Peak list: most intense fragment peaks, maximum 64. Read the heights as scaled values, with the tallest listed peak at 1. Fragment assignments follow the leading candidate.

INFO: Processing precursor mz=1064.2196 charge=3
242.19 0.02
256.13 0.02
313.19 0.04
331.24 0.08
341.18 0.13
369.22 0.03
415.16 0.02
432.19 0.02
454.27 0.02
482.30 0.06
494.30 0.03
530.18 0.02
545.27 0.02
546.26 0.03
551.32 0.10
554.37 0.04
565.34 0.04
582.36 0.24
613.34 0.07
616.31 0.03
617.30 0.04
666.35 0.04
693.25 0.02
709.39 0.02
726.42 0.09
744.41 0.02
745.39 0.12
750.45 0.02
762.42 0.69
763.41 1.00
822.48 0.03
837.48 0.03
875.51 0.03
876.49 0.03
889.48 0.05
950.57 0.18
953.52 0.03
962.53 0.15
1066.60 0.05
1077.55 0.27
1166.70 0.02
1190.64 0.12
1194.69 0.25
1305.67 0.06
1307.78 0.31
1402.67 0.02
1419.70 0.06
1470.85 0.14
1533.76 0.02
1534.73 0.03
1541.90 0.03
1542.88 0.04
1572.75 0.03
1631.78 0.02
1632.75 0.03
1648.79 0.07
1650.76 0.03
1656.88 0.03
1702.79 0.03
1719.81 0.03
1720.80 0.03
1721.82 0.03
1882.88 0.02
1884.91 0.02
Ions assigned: b2+ 242.19; int PAS 256.13; y3+ 331.24; int PSGV 341.18; int PASL 369.22; int PNGY 432.19; int PASLL 482.30; y4+ 494.30; int PNGYL 545.27; y5+ 551.32; a6+ 554.37; b6-NH3+ 565.34; b6+ 582.36; int PASLLM 613.34; int PNGYLA 616.31; y7-NH3+ 745.39; b8+ 750.45; y7+ 762.42; b9+ 837.48; y8+ 875.51; b10+ 950.57; y9+ 962.53; y10+ 1077.55; a12+ 1166.70; y11+ 1190.64; b12+ 1194.69; y12+ 1305.67; b13+ 1307.78; y13-NH3+ 1402.67; y13+ 1419.70; b14+ 1470.85; y14+ 1533.76; b15+ 1541.90; y15-NH3+ 1631.78; y15+ 1648.79; y16-NH3+ 1702.79; y16+ 1719.81; y17+ 1882.88
Best match: KLPSGVPASLLMLYADNNDIDSIPNGYLAK at M+1
Assignment confidence: very high, 99%
Could also be: none close
Theoretical neutral mass: 3188.6428 Da
Explained intensity: 67%
Backbone bonds with an ion: 20 of 29
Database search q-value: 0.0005
Taxon: Danio rerio
Residues the ladder does not order: K1-L2, P3-V6, P7-A8, L11-M12, P24-N25, L28-K30

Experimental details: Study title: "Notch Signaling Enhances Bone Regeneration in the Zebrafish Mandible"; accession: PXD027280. The sample material stems from Danio rerio. Recorded for this sample: material: regenerating mandible tissue. The peptides come from proteins digested with trypsin. Spectra were acquired on Q Exactive HF. Peaks come from MaxQuant's processed lists, in which most multiply charged fragments are given as 1+.